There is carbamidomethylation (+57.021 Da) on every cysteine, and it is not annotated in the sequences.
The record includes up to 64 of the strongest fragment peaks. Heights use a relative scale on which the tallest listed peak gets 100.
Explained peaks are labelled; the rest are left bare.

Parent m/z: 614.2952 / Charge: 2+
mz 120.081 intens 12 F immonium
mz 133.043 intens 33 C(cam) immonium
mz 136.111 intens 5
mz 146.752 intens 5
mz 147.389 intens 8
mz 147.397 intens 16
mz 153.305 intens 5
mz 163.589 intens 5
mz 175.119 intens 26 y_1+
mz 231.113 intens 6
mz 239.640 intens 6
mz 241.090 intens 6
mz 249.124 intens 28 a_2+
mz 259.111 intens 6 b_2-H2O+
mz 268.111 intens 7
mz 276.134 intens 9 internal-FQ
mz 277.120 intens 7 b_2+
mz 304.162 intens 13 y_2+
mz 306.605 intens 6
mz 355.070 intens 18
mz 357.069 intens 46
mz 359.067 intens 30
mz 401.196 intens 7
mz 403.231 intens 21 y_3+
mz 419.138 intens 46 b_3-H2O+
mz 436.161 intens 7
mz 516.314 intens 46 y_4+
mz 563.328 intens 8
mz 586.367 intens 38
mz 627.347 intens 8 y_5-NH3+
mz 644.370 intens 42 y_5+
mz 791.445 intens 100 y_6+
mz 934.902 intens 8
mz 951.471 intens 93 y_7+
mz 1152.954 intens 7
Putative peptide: EFCFQLVER - high
Monoisotopic mass: 1226.5754 Da
Error: +0.4 ppm
Explained intensity: 67%
Bond coverage: 7 of 8
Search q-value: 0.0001
Neutral mass: 1226.576 Da
Residues the ladder does not order: E1-F2

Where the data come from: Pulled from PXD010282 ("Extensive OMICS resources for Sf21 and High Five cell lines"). The study's record names Spodoptera frugiperda and Trichoplusia ni. Sample details: strain: High Five; material: cells; extract: tryptic peptides, high pH reversed-phase prefractionated; method: MaxQuant Andromeda peak list, HCD FTMS. Digestion protease: trypsin. Fragment m/z values are singly charged equivalents where a charge could be assigned, and as recorded otherwise.